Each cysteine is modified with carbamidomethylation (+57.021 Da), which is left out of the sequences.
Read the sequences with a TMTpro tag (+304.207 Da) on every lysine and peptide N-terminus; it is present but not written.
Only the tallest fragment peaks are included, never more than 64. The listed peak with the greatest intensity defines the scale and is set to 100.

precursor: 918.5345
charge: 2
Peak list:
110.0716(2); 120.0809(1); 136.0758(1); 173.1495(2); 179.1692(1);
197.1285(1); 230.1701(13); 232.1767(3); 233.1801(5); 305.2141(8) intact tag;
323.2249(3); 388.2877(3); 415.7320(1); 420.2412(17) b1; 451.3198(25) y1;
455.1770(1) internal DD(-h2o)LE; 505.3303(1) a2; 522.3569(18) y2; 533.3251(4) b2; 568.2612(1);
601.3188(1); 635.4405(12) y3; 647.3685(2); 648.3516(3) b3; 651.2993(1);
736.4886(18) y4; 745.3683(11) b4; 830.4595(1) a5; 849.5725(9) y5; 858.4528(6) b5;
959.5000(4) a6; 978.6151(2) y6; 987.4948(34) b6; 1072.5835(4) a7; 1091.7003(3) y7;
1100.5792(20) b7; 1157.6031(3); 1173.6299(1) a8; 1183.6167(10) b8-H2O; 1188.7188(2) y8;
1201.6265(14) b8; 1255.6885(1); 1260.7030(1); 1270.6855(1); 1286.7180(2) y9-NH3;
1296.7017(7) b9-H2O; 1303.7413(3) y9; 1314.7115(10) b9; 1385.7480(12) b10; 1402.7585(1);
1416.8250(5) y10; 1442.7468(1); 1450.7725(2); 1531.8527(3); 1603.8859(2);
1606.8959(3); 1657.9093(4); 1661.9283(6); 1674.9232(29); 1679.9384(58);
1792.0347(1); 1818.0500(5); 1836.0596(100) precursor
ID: DIDD(-h2o)LEITLAK (45%); or DIDD(-h2o)LELTLAK (45%)
Leucine and isoleucine cannot be told apart here.

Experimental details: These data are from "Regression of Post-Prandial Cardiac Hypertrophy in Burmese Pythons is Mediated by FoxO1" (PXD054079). The origin of the sample is Python bivittatus. The sample: material: heart ventricle tissue; mixed: pooled feeding timepoints (TMT multiplex). Enzyme: trypsin. The data come from Q Exactive HF-X. Where isotope peaks gave a fragment's charge, it was converted to its singly charged m/z.